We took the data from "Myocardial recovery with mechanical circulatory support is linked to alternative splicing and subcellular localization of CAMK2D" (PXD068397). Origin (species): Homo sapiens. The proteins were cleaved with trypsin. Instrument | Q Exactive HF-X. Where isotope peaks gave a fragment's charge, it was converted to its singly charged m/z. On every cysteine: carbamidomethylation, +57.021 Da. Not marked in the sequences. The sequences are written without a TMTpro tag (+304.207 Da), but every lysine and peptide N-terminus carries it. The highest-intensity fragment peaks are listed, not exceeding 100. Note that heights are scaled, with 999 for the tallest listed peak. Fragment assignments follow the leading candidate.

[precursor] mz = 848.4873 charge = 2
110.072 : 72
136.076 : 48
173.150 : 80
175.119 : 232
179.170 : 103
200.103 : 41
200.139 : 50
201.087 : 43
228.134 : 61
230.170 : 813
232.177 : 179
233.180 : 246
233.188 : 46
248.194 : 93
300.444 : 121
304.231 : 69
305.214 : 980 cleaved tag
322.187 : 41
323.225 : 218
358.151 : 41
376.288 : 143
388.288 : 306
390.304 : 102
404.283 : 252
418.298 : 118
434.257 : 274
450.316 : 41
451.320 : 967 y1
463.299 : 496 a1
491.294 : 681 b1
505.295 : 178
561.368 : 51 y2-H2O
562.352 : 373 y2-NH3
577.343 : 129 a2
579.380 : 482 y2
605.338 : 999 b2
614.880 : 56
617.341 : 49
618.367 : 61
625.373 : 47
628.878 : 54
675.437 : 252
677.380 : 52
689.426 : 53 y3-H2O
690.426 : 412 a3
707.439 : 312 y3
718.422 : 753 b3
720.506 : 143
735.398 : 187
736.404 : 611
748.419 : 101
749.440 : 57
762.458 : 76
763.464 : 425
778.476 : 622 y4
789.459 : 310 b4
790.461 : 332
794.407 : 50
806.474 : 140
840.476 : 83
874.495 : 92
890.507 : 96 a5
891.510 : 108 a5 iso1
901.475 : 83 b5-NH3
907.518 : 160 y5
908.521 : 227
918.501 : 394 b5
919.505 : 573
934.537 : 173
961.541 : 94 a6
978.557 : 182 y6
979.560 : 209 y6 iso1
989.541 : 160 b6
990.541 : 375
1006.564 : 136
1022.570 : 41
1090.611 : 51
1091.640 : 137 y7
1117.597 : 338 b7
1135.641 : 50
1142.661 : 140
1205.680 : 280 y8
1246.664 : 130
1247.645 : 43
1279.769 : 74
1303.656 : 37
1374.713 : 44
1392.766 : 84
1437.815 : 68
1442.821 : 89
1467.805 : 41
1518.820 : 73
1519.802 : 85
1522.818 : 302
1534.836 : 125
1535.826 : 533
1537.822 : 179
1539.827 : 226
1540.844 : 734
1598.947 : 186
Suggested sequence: WNLAEAQQK
Certainty: high, 99%
Other possibilities: none in contention
Mods: only the fixed ones
Molecular formula: C64[13C]14H124N16[15N]4O21
Precursor mass error: -0.0 ppm
Matched intensity: 46%
Bonds covered: 8 of 8
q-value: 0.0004
Protein: Hsp90 co-chaperone Cdc37-like 1 (CDC37L1, Q7L3B6)
Organism: Homo sapiens
Order taken from the database: none